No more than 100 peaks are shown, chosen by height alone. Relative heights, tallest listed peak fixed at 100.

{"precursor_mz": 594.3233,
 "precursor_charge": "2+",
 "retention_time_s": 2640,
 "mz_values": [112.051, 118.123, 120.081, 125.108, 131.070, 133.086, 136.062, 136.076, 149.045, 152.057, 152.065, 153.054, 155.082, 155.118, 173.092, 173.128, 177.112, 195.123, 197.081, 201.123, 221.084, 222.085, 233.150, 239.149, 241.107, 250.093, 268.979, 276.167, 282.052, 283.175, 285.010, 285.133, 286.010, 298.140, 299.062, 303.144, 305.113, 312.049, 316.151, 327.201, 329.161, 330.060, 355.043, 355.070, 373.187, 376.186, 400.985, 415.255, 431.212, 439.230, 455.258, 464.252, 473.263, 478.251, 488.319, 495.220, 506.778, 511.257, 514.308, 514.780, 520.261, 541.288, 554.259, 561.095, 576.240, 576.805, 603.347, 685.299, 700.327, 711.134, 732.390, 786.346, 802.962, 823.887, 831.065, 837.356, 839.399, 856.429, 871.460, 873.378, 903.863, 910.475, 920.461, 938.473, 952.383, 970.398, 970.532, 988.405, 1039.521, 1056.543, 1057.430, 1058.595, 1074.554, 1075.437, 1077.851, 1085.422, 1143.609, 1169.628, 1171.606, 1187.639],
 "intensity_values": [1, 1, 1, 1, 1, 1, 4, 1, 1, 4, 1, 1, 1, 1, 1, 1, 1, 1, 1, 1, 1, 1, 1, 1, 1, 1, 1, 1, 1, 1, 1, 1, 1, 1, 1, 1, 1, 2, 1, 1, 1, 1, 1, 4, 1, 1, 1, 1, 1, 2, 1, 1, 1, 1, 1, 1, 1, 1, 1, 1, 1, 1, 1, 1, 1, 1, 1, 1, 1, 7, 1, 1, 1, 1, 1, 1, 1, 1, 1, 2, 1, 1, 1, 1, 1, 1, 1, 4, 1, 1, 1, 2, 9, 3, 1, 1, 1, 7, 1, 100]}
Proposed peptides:
  EAVREDRVTL, probable
Mods: none | Elemental formula: C49H86N16O18 | Bond coverage: 7 of 9 | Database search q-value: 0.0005 | From protein: Junctional sarcoplasmic reticulum protein 1 (JSRP1, Q96MG2) | Position in protein: 221-230 | Taxon: Homo sapiens | Neutral mass: 1186.632 Da
What each peak is: 1187.639 = precursor, 1058.595 = y9, 439.230 = b4-NH3, 856.429 = b7, 1056.543 = b9, 700.327 = b6, 488.319 = y4, 938.473 = b8-NH3, 732.390 = y6, 871.460 = y7-NH3, 603.347 = y5, 233.150 = y2, 839.399 = b7-NH3, 970.532 = y8-NH3, 1039.521 = b9-NH3, 173.092 = a2, 478.251 = b8 2+, 520.261 = b9-NH3 2+

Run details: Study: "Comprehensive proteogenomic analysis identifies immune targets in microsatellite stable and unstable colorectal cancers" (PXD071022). The origin of the sample is Homo sapiens. The analysis was done without digesting the sample with a protease. The peptides were measured on Orbitrap Ascend.